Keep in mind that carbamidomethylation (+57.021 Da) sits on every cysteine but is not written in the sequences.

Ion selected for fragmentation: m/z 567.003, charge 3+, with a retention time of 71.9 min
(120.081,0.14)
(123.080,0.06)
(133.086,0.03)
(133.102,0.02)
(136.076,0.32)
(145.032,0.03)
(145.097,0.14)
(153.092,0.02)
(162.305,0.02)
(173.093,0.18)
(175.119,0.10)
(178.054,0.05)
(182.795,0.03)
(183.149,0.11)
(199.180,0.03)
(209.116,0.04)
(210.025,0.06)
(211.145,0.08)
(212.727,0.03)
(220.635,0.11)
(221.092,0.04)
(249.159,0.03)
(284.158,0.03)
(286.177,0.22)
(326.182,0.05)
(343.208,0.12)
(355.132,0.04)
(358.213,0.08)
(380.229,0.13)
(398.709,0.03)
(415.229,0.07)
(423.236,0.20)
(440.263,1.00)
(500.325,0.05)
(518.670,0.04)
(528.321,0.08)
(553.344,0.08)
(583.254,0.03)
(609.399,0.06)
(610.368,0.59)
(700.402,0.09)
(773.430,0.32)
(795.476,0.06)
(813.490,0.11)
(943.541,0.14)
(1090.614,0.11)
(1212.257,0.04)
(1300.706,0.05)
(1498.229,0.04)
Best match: TAILPLFGLYGIPPAR, 99%
Mods: none
Elemental formula: C83H131N19O19
Calculated monoisotopic mass: 1697.9869 Da
Intensity explained: 80%
Bonds covered: 11 of 15
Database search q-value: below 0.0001
Organism: Gibberella zeae
Measured neutral mass: 1697.987 Da
Ions assigned: 175.119 -> y1 | 343.208 -> y3 | 440.263 -> y4 | 220.635 -> y4^2 | 553.344 -> y5 | 610.368 -> y6 | 773.430 -> y7 | 943.541 -> y9 | 1090.614 -> y10 | 173.093 -> b2 | 286.177 -> b3 | 609.399 -> b6 | 813.490 -> b8 | 326.182 -> y3-17 | 423.236 -> y4-17 | 795.476 -> b8-18 | 145.097 -> a2 | 183.149 -> int. LP-28 | 211.145 -> int. LP | 221.092 -> int. YG | 358.213 -> int. PLF | 528.321 -> int. PLFGL | 120.081 -> F immonium | 136.076 -> Y immonium

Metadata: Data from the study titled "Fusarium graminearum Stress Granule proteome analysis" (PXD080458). The sample analysed here came from Fusarium graminearum. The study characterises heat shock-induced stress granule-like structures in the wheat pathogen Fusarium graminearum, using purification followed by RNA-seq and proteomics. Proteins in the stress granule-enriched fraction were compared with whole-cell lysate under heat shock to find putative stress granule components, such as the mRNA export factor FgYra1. Cleaved with trypsin. These spectra were measured on Q Exactive.